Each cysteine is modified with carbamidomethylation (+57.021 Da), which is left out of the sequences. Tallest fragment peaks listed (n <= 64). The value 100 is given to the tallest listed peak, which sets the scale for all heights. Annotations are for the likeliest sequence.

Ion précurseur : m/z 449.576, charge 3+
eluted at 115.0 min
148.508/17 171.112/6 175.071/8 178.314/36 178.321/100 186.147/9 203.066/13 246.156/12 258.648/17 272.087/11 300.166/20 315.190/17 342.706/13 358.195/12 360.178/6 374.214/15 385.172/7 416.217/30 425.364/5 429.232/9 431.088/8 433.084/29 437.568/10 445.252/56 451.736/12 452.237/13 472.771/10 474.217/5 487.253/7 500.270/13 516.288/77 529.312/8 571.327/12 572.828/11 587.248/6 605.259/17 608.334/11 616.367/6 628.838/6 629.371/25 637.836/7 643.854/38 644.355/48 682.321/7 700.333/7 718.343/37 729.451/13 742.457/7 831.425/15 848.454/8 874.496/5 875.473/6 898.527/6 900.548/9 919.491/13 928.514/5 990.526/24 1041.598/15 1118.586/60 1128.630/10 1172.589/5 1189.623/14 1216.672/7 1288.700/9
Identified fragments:
246.156	y2
374.214	y3
445.252	y4
516.288	y5
258.648	y5 2+
629.371	y6
315.190	y6 2+
742.457	y7
472.771	y9 2+
529.312	y10 2+
572.828	y11 2+
358.195	z3
429.232	z4
500.270	z5
928.514	z9
1041.598	z10
1128.630	z11
608.334	z12 2+
203.066	b2
474.217	b5
605.259	b6
718.343	b7
831.425	b8
1172.589	b12
848.454	c8
919.491	c9
990.526	c10
1118.586	c11
1189.623	c12
1216.672	z12+H
272.087	b3-H2O
385.172	b4-H2O
587.248	b6-H2O
700.333	b7-H2O
175.071	a2
Candidate: DSSLAMLLAAQAR 99%
Mods: none | Chemical formula: C56H99N17O19S | Matched intensity: 54% | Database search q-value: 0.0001 | Precursor neutral mass: 1345.706 Da

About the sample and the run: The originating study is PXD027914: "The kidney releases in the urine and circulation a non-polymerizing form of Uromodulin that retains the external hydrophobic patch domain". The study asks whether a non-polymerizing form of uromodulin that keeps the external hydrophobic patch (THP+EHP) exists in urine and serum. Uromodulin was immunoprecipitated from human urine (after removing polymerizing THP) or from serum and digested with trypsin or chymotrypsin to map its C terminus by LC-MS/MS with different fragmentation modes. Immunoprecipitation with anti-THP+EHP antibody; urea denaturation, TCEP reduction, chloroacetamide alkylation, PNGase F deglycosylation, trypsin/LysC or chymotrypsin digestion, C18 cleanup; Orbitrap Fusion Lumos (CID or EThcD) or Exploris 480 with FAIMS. The digest was prepared with trypsin. How were the ions fragmented? By EThcD.